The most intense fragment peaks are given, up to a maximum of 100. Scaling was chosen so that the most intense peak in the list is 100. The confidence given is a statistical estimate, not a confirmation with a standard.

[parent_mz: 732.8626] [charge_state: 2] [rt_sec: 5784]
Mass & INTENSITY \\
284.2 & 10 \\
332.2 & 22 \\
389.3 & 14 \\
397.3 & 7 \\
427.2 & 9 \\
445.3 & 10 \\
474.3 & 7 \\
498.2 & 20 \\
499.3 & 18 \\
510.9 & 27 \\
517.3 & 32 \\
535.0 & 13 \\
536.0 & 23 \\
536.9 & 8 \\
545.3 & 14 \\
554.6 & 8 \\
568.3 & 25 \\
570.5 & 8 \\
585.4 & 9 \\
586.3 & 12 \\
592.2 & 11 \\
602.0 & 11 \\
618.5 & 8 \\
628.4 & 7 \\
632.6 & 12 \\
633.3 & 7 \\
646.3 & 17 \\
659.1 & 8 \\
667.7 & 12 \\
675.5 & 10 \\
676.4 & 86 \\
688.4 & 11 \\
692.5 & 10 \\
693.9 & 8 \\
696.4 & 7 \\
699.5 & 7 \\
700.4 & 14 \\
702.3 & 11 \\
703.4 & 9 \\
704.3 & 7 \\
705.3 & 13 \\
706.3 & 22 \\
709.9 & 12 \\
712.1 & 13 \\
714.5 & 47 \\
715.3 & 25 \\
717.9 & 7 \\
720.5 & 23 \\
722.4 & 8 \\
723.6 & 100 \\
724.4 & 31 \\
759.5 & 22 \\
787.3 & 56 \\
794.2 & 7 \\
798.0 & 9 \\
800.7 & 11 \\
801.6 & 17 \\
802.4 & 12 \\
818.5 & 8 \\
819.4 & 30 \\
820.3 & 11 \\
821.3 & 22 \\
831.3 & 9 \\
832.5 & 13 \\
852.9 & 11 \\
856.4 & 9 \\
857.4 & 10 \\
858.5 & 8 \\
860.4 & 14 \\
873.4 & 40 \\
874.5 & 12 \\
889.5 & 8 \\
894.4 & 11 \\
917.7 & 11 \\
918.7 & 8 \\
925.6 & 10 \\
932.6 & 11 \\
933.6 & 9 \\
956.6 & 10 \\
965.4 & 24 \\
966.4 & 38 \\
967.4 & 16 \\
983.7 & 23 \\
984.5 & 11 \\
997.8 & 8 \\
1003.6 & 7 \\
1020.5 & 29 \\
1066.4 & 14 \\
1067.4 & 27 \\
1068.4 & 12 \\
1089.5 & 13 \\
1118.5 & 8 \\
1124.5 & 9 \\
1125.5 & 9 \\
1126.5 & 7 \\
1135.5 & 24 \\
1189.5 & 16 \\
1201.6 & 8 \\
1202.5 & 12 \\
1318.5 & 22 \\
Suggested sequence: [Acetyl]-ASEDFNLEKLEK
ID confidence: very high
PTMs: acetylation on the N-terminus; Error: -2.6 ppm; Intensity explained: 36%; Backbone bonds with an ion: 10 of 11; Order not shown by the fragments: S2-E3
Fragment assignments: 389.3 y3; 427.2 b4-18; 445.3 b4; 510.9 y8^2+; 517.3 y4; 568.3 y9^2+; 592.2 b5; 628.4 y5-18; 646.3 y5; 676.4 y11^2+; 706.3 b6; 723.6 p-18^2+; 759.5 y6; 819.4 b7; 820.3 b7 M+1; 873.4 y7; 874.5 y7 M+1; 1003.6 y8-17; 1020.5 y8; 1118.5 y9-17; 1135.5 y9; 1189.5 b10; 1318.5 b11

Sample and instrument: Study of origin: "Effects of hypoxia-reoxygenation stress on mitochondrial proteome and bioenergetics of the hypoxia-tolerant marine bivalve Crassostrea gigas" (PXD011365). Species of origin: Magallana gigas. Sample details: material: gill mitochondria; extract: phosphoprotein-enriched mitochondrial proteins. The enzyme used for digestion was trypsin. The spectra were recorded with CID fragmentation. Fragment masses are of low resolution, good to about 0.5 m/z.